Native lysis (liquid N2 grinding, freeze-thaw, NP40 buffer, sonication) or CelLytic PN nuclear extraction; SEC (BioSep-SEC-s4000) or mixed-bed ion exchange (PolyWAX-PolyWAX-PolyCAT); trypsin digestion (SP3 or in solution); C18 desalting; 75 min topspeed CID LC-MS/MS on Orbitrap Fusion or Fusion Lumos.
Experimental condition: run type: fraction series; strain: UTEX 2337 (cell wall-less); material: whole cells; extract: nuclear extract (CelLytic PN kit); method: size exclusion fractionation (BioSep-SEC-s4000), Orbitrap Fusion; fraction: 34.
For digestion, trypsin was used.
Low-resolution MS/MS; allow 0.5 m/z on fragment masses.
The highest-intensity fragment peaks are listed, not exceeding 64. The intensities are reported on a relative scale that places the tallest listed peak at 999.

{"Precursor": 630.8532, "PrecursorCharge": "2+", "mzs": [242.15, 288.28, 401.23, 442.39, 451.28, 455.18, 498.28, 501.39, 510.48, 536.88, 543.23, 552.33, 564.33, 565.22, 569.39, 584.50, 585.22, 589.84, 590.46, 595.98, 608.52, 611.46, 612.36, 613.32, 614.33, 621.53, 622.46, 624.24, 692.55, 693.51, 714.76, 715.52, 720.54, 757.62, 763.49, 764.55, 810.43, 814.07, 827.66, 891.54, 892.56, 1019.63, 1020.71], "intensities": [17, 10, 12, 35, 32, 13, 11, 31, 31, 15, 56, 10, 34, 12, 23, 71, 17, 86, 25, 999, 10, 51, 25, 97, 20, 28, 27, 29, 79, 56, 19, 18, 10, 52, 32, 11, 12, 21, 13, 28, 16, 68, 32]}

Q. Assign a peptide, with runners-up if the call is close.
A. LQQQAGALYLR - 0.99

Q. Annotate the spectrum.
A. 288.28 [y2]; 451.28 [y3]; 510.48 [y9 2+]; 564.33 [y4]; 565.22 [y4 13C]; 569.39 [b5]; 692.55 [y6]; 763.49 [y7]; 764.55 [y7 13C]; 891.54 [y8]; 892.56 [y8 13C]; 1019.63 [y9]; 1020.71 [y9 13C]

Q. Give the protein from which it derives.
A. SAM-dependent MTase RsmB/NOP-type domain-containing protein (CHLRE_13g606200v5, A0A2K3D1H3), residues 710 to 720.

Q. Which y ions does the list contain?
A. y2, y3, y4, y6, y7, y8 and y9.